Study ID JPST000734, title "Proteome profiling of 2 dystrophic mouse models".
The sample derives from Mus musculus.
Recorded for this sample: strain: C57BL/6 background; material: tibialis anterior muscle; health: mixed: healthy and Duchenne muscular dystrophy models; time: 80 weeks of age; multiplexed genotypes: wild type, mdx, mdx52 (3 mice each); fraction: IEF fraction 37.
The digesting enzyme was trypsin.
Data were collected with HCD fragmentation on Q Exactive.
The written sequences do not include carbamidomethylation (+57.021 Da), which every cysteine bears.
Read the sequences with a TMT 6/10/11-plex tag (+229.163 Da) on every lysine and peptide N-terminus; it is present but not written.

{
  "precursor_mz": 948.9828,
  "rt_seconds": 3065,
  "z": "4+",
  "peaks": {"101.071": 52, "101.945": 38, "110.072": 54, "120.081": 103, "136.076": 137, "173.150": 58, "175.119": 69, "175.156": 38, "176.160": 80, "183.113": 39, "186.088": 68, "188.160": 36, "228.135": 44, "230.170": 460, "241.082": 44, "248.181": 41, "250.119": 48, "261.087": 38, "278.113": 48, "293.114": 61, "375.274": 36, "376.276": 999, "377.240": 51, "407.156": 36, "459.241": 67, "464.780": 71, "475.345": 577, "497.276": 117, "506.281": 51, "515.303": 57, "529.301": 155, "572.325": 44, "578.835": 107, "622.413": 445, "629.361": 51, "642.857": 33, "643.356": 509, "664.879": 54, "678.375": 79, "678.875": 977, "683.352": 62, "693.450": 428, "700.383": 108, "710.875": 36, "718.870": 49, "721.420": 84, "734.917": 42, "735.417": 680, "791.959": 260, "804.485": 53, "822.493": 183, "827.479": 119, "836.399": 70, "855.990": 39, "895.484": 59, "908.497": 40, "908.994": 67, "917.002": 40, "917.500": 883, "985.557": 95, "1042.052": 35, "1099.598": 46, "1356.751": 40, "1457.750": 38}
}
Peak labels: 101.071 (imm(Q)) | 120.081 (imm(F)) | 136.076 (imm(Y)) | 230.170 (tag ion) | 376.276 (y(1)) | 407.156 (int NYE) | 475.345 (y(2)) | 622.413 (y(3)) | 683.352 (b(7)²⁺) | 693.450 (y(4)) | 718.870 (b(8)²⁺) | 804.485 (y(5)-H2O) | 822.493 (y(5)) | 985.557 (y(6)) | 1099.598 (y(7))
Peptide call: M(diox)KEEEVEALLAGQEDSNGCINYEAFVK
Estimated probability: 0.40
Measured neutral mass: 3791.902 Da